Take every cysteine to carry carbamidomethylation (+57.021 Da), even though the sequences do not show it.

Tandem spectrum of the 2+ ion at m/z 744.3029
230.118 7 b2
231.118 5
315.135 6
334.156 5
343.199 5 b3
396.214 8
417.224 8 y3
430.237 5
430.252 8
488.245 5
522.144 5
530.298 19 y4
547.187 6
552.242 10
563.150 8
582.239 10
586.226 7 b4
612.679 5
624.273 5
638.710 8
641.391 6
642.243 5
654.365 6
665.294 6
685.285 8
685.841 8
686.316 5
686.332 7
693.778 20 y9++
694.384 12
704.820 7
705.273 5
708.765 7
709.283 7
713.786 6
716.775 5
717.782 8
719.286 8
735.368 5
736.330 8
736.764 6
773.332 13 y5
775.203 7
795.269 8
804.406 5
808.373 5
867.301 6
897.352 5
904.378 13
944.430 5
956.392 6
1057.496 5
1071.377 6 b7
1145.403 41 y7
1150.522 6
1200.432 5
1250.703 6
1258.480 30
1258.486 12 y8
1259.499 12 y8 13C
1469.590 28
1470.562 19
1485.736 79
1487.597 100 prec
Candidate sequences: {"TQLY[Phospho]EY[Phospho]LQNR": "99%"}
Modifications: phosphorylation on Y4 and phosphorylation on Y6
Chemical formula: C59H92N16O25P2
Monoisotopic mass: 1486.5895 Da
Precursor mass error: +1.2 ppm
Backbone bonds with an ion: 7 of 9
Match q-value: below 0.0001
Protein: Nucleolar protein 58 (NOP58, Q9Y2X3)
Protein's organism: Homo sapiens
Measured neutral mass: 1486.591 Da

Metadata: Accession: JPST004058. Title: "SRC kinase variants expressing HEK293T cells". Species of origin: Homo sapiens. Protein cleavage by trypsin.